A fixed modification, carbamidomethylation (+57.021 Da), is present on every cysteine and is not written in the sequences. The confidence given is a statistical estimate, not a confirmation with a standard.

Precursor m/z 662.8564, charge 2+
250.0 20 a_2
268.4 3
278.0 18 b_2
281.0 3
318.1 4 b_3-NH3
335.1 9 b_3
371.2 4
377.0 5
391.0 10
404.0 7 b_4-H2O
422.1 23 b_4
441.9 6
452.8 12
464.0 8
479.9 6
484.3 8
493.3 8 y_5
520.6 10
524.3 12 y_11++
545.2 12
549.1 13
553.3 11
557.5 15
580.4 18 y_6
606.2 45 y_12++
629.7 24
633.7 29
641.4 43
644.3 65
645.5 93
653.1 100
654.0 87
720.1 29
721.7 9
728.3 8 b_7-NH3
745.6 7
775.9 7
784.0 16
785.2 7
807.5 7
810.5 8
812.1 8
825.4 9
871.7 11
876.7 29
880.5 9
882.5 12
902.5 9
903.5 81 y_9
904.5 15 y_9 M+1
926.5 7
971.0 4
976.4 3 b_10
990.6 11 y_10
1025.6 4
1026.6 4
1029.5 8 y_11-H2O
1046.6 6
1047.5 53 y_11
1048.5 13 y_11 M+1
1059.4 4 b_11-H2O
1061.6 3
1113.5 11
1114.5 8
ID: NYGSPLISGSTPK(+4.03)
Match confidence: confident
Other contenders: nothing close
Monoisotopic mass: 1323.6972 Da
Mass error: +0.8 ppm
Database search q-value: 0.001
Residues whose order the peaks leave open: P5-I7, G9-S10, T11-K13

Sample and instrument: The sample is from Homo sapiens. Conditions of this sample: strain: Flp-In T-REx 293; material: cells; time: 3 h induction. Proteolysis: trypsin. Instrument: LTQ Orbitrap Elite. Fragment tolerance: 0.5 m/z.